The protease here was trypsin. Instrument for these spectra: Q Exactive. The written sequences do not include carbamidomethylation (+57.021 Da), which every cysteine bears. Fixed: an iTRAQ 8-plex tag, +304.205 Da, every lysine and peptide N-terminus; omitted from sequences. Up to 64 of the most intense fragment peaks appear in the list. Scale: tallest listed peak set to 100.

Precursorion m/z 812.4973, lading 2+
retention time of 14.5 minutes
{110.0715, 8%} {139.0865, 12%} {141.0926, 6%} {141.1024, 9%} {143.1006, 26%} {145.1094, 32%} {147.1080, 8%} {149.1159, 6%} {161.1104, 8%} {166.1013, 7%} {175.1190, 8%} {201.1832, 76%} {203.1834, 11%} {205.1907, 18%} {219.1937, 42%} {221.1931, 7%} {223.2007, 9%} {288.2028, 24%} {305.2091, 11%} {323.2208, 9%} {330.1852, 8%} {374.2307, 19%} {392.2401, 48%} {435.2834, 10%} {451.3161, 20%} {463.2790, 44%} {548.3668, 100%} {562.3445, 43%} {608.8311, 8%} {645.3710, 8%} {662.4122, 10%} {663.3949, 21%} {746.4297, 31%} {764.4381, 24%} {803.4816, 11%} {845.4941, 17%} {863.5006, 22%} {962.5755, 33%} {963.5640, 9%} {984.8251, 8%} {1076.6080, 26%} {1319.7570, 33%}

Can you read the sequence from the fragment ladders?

The precursor at m/z 812.4973 with charge 2+ has a neutral mass of 1622.980 Da.

y-ion ladder, read starting at the C-terminus, from H2O plus a proton (19.018):
y1 451.3161: +432.2983 = K(+304.21)
y2 548.3668: +97.0507 = P
y3 662.4122: +114.0454 = N
Last y -> MH+ (whole peptide): 961.58 = a gap, not read here

b series, read from the N-terminus, starting from a proton (1.007):
b1 392.2401: +391.2328 = S with the terminal +304.21
b2 463.2790: +71.0389 = A
b3 562.3445: +99.0655 = V
b4 663.3949: +101.0504 = T
b5 764.4381: +101.0432 = T
b6 863.5006: +99.0625 = V
b7 962.5755: +99.0749 = V
b8 1076.6080: +114.0325 = N
Last b ion to whole peptide (MH+, less water): 529.37 = perhaps K(+304.21) + P (order unknown)

Result: SAVTTVVNPK, 1622.982 Da (calculated).

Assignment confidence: 99%
Fragment matches:
305.2091,tag ion
392.2401,b1
435.2834,a2
451.3161,y1
463.2790,b2
548.3668,y2
562.3445,b3
645.3710,b4-H2O
662.4122,y3
663.3949,b4
746.4297,b5-H2O
764.4381,b5
803.4816,prec-H2O^2
845.4941,b6-H2O
863.5006,b6
962.5755,b7
1076.6080,b8